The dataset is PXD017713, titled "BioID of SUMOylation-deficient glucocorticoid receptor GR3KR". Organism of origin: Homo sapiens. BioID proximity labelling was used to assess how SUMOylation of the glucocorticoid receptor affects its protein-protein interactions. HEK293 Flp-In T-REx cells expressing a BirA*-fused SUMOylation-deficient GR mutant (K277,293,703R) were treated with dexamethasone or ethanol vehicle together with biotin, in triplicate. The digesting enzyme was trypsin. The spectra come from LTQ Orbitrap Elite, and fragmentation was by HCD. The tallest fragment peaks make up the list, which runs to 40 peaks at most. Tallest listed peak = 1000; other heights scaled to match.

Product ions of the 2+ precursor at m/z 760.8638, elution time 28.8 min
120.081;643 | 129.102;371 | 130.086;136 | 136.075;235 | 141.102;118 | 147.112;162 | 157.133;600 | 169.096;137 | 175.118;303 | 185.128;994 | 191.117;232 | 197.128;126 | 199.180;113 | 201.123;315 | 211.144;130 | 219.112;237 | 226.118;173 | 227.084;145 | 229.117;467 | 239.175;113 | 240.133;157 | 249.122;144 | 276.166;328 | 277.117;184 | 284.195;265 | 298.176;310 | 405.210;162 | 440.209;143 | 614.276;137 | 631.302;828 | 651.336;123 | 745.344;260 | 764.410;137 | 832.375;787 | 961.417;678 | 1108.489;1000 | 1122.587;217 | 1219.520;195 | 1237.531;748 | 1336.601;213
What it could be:
* ALVEFESNPEETR | confident
Modifications: none | Matched intensity: 72% | Bonds covered: 10 of 12 | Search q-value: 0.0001 | Protein match: Coiled-coil domain-containing protein 86 (CCDC86, Q9H6F5) | Measured neutral mass: 1519.713 Da | Order not fixed by the main ion series: A1-L2, P9-E10
Labelled peaks: 1108.489 y9 | 185.128 b2 | 631.302 y5 | 832.375 y7 | 1237.531 y10 | 961.417 y8 | 120.081 F immonium | 157.133 a2 | 229.117 internal VE | 276.166 y2 | 201.123 internal VE-CO | 175.118 y1 | 284.195 b3 | 745.344 y6 | 1336.601 y11 | 1219.520 y10-H2O | 277.117 internal EF | 405.210 y3 | 249.122 internal EF-CO | 614.276 y5-NH3